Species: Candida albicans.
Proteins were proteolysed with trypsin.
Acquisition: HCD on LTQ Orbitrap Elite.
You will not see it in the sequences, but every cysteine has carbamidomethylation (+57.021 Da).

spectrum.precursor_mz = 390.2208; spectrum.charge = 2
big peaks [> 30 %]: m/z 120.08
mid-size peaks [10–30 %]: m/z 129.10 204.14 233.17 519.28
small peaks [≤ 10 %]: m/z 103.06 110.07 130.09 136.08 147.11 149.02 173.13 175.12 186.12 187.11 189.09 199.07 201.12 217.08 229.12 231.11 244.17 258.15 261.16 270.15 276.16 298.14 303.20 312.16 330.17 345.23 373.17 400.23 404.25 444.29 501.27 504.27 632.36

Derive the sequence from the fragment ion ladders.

Precursor m/z 390.2208 at 2+ works out to 778.427 Da neutral mass.

The y series goes from the C-terminus, and its starting value is water plus a proton (19.018):
y1 147.11: +128.09 = K
y2 204.14: +57.03 = G
y3 303.20: +99.06 = V
y4 404.25: +101.05 = T
y5 519.28: +115.03 = D
y6 632.36: +113.08 = L/I
From the end of the y ladder to the whole peptide (MH+): 147.07 = F

matched_peptide = FLDTVGK; calculated_mass = 778.423 Da. Note that the steps do not separate L from I.

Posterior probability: 99%
Explained peaks: 120.08 imm(F), 129.10 y1-H2O, 130.09 y1-NH3, 147.11 y1, 173.13 internal-TV-CO, 186.12 y2-H2O, 187.11 y2-NH3, 189.09 internal-DT-CO, 199.07 internal-DT-H2O, 201.12 internal-TV, 204.14 y2, 217.08 internal-DT, 229.12 internal-LD, 233.17 a2, 258.15 internal-TVG, 261.16 b2, 303.20 y3, 312.16 internal-LDT-H2O, 330.17 internal-LDT, 373.17 internal-DTVG, 404.25 y4, 501.27 y5-H2O, 519.28 y5, 632.36 y6